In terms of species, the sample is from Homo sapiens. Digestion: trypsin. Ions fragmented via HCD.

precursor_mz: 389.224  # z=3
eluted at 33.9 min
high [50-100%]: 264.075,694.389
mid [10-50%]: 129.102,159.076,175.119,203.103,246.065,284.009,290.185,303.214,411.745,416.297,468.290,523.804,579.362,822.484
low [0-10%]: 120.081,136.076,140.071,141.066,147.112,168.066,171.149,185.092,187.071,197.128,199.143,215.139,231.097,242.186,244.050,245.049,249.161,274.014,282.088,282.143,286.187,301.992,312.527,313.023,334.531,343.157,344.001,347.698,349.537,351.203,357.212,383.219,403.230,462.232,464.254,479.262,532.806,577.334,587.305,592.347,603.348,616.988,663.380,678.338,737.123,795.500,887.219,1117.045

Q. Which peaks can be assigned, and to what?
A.
175.119  y1
303.214  y2
416.297  y3
579.362  y4
290.185  y4++
694.389  y5
347.698  y5++
822.484  y6
411.745  y6++
468.290  y7++
312.527  y7+++
532.806  y8++
231.097  b2
587.305  b5
286.187  y2-NH3
403.230  y6-NH3++
523.804  y8-H2O++
203.103  a2
383.219  parent-H2O+++
242.186  internal LK
357.212  internal LKD
136.076  Y immonium

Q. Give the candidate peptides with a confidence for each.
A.
- TELKDYLKR - 99%